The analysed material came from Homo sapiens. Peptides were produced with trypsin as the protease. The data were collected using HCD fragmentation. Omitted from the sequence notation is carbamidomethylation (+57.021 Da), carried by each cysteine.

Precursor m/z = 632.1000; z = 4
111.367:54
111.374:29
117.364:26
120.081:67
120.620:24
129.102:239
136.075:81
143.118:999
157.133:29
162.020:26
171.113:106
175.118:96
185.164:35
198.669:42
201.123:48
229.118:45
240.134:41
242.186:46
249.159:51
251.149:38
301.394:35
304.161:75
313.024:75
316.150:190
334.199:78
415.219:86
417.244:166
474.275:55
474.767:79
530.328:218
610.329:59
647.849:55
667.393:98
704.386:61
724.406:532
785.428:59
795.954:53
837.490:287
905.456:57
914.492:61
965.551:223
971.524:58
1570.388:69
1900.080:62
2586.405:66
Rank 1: GISDLVLKEYLDNVQLGHILER via the M+1 peak (prob. 0.80) or GISDLVLKEYLDN[+0.9840]VQLGHILER (prob. 0.10)
Protein match: ATP-binding cassette sub-family D member 3 (ABCD3, P28288)
Labelled peaks (first sequence): 143.12 (a2) | 724.41 (y6) | 837.49 (y7) | 965.55 (y8) | 530.33 (y4) | 316.15 (internal-ISD) | 417.24 (y3) | 171.11 (b2) | 667.39 (y5) | 175.12 (y1) | 415.22 (internal-SDLV) | 136.08 (imm Y) | 474.77 (y8-NH3 2+) | 334.20 (y5 2+) | 304.16 (y2) | 785.43 (y13 2+) | 474.28 (y8-H2O 2+) | 201.12 (internal-IS) | 242.19 (internal-LK) | 229.12 (internal-DL) | 240.13 (b3-H2O) | 251.15 (internal-HI)